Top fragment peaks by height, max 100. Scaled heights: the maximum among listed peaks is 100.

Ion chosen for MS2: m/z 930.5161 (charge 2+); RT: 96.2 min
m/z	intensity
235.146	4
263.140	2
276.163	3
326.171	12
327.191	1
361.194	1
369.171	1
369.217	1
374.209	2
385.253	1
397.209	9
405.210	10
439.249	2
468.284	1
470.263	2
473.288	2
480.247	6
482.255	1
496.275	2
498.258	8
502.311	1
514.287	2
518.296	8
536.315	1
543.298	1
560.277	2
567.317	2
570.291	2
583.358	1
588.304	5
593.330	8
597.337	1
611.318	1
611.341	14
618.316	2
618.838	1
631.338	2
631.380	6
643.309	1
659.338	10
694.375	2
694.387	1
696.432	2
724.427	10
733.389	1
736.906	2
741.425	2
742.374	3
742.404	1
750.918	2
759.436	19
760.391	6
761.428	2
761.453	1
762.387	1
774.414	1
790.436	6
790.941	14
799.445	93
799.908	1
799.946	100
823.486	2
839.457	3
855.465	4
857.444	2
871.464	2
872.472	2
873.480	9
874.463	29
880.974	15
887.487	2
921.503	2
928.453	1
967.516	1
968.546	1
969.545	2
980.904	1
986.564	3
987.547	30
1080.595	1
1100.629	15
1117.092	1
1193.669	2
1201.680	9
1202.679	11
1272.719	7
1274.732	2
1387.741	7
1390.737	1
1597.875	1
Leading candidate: VYPLDATLIDQLLETR (0.99)
PTMs: none
Elemental formula: C84H138N20O27
Monoisotopic mass: 1859.0040 Da
Intensity explained: 85%
Backbone bonds with an ion: 14 of 15
Peak labels: 799.946 y14^2 isotope; 799.445 y14^2; 987.547 y8; 874.463 y7; 759.436 y6; 880.974 y15^2; 1100.629 y9; 790.941 y14-17^2; 611.341 int. PLDATL; 326.171 int. PLD; 1202.679 y10 isotope; 659.338 b6; 405.210 y3; 873.480 b8; 397.209 int. PLDA; 1201.680 y10; 518.296 y4; 498.258 int. PLDAT; 1387.741 y12; 1272.719 y11; 790.436 y14-18^2; 760.391 b7; 631.380 y5; 588.304 b5; 235.146 a2; 855.465 b8-18; 276.163 y2; 742.374 b7-18; 986.564 b9; 263.140 b2; 750.918 y13^2; 969.545 y8-18; 741.425 y6-18; 570.291 b5-18; 872.472 y15-17^2; 694.375 y12^2; 470.263 int. LIDQ; 857.444 y7-17; 921.503 precursor-18^2; 374.209 int. YPL; 742.404 y6-17; 1597.875 y14; 968.546 b9-18

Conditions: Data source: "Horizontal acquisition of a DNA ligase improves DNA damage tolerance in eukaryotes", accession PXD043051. Sample organism: Adineta vaga. Conditions of this sample: material: whole animal soluble protein extract. enzyme=trypsin. MS/MS acquired on timsTOF Pro.